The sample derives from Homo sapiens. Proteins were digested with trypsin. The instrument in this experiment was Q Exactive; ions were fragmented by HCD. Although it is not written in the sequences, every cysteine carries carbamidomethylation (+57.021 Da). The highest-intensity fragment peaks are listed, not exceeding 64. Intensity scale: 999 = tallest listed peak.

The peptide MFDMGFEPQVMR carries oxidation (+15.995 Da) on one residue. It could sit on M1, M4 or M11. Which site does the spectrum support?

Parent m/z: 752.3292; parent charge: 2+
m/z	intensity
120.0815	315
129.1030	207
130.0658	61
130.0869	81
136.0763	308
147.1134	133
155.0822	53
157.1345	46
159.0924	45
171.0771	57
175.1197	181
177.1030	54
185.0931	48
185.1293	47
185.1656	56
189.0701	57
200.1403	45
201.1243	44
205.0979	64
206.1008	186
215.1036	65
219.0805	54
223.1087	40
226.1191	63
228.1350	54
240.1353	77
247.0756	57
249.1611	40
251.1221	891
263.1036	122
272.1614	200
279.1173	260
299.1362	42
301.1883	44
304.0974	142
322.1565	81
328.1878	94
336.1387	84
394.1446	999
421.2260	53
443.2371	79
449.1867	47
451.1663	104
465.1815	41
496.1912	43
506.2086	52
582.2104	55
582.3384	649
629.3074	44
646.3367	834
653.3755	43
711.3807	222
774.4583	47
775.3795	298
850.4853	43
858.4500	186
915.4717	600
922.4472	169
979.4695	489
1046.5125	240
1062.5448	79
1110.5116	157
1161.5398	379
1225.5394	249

There is a fit between y5 at 646.3367, y6 at 775.3795 and y8 at 979.4695 and M11, and none between y5 at 646.3367, y6 at 775.3795 and y8 at 979.4695 and M4. Agreement with b3 at 394.1446, y5 at 646.3367 and y8 at 979.4695 is found for M11 but not for M1. The site is M11, and the peptide is written MFDMGFEPQVM(ox)R.

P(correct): 0.99
Assigned peaks:
120.0815	immonium F
175.1197	y1
177.1030	int GF-CO
189.0701	int MG
200.1403	int QV-CO
205.0979	int GF
219.0805	int DM-CO
226.1191	int PQ
228.1350	int QV
247.0756	int DM
251.1221	a2
263.1036	int FD
279.1173	b2
304.0974	int DMG
322.1565	y2
336.1387	int MGF
394.1446	b3
421.2260	y3
451.1663	int FDMG
465.1815	int MGFE
582.2104	b5
582.3384	y5-CH4SO
629.3074	y5-NH3
646.3367	y5
711.3807	y6-CH4SO
775.3795	y6
858.4500	y7-CH4SO
915.4717	y8-CH4SO
922.4472	y7
979.4695	y8
1046.5125	y9-CH4SO
1110.5116	y9
1161.5398	y10-CH4SO
1225.5394	y10